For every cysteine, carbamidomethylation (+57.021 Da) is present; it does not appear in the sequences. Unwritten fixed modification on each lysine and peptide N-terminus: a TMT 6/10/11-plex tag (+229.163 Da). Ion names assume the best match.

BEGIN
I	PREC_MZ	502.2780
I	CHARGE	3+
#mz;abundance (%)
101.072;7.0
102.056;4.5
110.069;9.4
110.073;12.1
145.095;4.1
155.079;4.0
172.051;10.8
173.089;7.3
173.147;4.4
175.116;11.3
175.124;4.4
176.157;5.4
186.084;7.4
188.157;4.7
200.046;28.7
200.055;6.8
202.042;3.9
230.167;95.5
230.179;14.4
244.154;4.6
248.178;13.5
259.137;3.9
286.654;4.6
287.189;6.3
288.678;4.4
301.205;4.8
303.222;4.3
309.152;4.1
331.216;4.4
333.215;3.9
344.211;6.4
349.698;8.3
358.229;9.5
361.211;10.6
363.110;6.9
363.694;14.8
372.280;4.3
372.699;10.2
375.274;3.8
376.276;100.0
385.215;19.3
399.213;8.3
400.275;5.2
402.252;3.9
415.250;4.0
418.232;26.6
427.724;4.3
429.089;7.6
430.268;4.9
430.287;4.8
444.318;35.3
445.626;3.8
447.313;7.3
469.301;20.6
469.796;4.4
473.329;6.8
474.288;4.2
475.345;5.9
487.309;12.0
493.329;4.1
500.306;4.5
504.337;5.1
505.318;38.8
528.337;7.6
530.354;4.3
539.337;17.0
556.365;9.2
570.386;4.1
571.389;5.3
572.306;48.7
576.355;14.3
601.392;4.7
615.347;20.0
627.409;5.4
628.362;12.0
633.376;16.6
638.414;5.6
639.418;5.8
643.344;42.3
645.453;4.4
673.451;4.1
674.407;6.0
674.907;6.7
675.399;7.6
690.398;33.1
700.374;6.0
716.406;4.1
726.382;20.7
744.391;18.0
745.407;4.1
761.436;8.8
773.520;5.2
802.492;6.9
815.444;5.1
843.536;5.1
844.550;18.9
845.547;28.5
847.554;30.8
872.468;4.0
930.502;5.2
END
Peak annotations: y1 +K at 376.276; y2 +E at 505.318; y3 +A at 576.355; y3^2 at 288.678; y4 +G at 633.376; y5 +G at 690.398; y6 +A at 761.436; b1 +M at 361.211; b2 +G at 418.232; b4 +PG at 572.306; b5 +A at 643.344; b6 +T at 744.391; y2-H2O at 487.309; y2-H2O^2 at 244.154; b6-H2O at 726.382; a1 at 333.215; a5 at 615.347; imm(E) at 102.056
Proposed sequence: MGPGATAGGAEK, probability 99%
PTMs: only the fixed ones
Backbone bonds with an ion: 10 of 11
Stretches of unproven order: P3-G4

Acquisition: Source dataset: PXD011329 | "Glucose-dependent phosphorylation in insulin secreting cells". Sample source (organism): Rattus norvegicus. The proteins had been digested by trypsin. The mass spectrometer used for acquisition was LTQ Orbitrap Elite.